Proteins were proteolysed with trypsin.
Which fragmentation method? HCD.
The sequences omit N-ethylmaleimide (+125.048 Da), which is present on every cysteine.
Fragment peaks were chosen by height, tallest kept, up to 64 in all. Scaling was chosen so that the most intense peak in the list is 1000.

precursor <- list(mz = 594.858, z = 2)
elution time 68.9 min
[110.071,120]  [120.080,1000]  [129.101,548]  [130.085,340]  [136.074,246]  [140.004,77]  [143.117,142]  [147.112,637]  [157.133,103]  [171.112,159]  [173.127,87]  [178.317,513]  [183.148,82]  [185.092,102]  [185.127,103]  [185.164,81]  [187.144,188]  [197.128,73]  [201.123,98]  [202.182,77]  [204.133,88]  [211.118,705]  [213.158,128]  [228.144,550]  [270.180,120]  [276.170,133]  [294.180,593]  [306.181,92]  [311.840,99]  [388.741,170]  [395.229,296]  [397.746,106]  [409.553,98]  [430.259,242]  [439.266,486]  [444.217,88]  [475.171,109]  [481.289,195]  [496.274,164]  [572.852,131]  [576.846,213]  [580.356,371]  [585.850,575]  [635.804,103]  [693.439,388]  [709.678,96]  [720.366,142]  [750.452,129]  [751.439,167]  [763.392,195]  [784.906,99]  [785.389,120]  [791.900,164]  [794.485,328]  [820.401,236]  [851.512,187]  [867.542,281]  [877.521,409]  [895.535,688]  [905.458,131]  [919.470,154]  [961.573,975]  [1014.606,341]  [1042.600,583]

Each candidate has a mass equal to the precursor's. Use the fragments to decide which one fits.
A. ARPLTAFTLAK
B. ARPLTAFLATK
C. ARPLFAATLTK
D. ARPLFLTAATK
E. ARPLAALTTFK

ARPLAALTTFK, choice E. Tally of matched b and y ions: 6 for A, 6 for B, 6 for C, 6 for D and 14 for E.

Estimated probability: 0.99
Peaks accounted for: 120.08 immonium F, 961.57 y9, 211.12 b2-NH3, 895.54 b9, 147.11 y1, 294.18 y2, 1042.60 b10, 585.85 parent-H2O²⁺, 228.14 b2, 129.10 y1-H2O, 439.27 b9-H2O²⁺, 877.52 b9-H2O, 693.44 b7, 580.36 b6, 1014.61 a10, 130.09 y1-NH3, 794.49 b8, 395.23 y3, 867.54 a9, 481.29 y9²⁺, 388.74 b8-H2O²⁺, 751.44 y7, 496.27 y4, 276.17 y2-H2O, 397.75 b8²⁺, 185.13 int. LA, 157.13 int. LA-CO